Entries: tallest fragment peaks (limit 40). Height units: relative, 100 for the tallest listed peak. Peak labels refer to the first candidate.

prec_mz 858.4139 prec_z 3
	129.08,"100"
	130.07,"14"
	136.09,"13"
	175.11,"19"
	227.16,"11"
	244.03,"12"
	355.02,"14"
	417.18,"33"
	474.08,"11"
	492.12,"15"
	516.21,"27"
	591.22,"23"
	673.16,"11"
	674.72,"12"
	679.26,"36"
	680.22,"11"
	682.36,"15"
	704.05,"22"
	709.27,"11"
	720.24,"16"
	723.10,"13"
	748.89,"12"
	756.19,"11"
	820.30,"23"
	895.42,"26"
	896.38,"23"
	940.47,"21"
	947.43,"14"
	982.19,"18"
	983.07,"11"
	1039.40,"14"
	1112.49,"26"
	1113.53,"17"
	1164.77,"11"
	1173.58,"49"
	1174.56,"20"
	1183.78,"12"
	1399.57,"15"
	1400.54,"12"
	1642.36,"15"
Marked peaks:
y1: 175.11
y3: 417.18
y4: 516.21
y5: 679.26
y7: 940.47
y9: 1112.49
y12: 1399.57
y20²⁺: 1173.58
b4²⁺: 227.16
imm(Y): 136.09
y5 M+1: 680.22
y9 M+1: 1113.53
y12 M+1: 1400.54
Proposed peptide: VKPQEHVIDQGDDGDNFYVIER (confidence 0.90)
Modified residues: none
Calculated mass: 2572.2194 Da
Share of listed intensity explained: 37%
Bond coverage: 9 of 21
Source protein: cAMP-dependent protein kinase type II-alpha regulatory subunit (prkar2a.L, A0A1L8GPR3)
Location: 161-182
Protein's organism: Xenopus laevis

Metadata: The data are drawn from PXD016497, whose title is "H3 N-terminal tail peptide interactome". The biological material was derived from Xenopus laevis. Sample conditions: material: egg extract; extract: biotinylated H3.3 N-terminal tail peptide pull-down, streptavidin beads. Proteins were cut into peptides with trypsin. Fragment spectra were generated by HCD and measured on Orbitrap Fusion. Expect fragment mass errors of up to 0.5 m/z.